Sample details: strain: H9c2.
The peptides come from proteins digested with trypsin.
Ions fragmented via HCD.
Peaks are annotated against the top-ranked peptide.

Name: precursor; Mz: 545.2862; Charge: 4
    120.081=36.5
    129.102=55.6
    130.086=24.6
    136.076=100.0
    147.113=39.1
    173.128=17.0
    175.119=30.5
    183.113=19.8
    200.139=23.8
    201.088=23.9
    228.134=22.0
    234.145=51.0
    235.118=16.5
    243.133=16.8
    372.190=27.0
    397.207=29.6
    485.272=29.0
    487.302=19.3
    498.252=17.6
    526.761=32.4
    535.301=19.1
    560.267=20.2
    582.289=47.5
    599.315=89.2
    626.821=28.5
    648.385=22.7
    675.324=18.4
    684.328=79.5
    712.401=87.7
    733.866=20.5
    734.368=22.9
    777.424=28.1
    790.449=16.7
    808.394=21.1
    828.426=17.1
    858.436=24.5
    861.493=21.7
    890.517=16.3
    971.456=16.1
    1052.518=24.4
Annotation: 147.113: y1 +K, 234.145: y2 +S, 397.207: y3 +Y, 560.267: y4 +Y, 858.436: y7 +NAL, 498.252: y8(2+) +H, 1052.518: y9 +G, 526.761: y9(2+), 626.821: y11(2+) +SL, 684.328: y12(2+) +D, 733.866: y13(2+) +V, 372.190: b4, 485.272: b5 +L, 599.315: b6 +N, 712.401: b7 +L, 129.102: y1-H2O, 130.086: y1-NH3, 675.324: y12-H2O(2+), 120.081: b3-H2O(2+), 582.289: b6-NH3, 200.139: internal LN-CO, 228.134: internal LN, 136.076: Y immonium, 734.368: y13(2+) 13C
Ranking: {"KGADLNLVDSLGHNALYYSK": "secure"}
Mods: none
Theoretical neutral mass: 2177.1117 Da
Error: +1.8 ppm
Cleavages seen: 13 of 19
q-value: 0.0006
Observed mass: 2177.116 Da
Residues whose order the peaks leave open: K1-D4, S10-L11, N14-L16